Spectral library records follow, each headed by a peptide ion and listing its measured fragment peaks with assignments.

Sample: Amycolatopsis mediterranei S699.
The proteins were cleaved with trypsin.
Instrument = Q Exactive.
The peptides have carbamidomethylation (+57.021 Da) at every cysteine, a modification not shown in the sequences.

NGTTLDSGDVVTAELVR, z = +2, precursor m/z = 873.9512
m/z 129.102 (I=8)
m/z 172.072 (I=9) = b2
m/z 175.119 (I=24) = y1
m/z 187.144 (I=6)
m/z 210.026 (I=6)
m/z 255.108 (I=11) = b3-H2O
m/z 273.119 (I=11) = b3
m/z 303.190 (I=6)
m/z 303.646 (I=6)
m/z 338.144 (I=10)
m/z 339.127 (I=8)
m/z 356.157 (I=39) = b4-H2O
m/z 451.227 (I=6)
m/z 469.240 (I=9) = b5-H2O
m/z 688.393 (I=27) = y6
m/z 774.372 (I=22)
m/z 787.468 (I=32) = y7
m/z 791.400 (I=7)
m/z 886.531 (I=24) = y8
m/z 1058.588 (I=41) = y10
m/z 1059.577 (I=21)
m/z 1145.610 (I=52) = y11
m/z 1260.632 (I=100) = y12
m/z 1373.723 (I=27) = y13
m/z 1474.753 (I=30) = y14
m/z 1475.787 (I=11)
Est. probability: 99%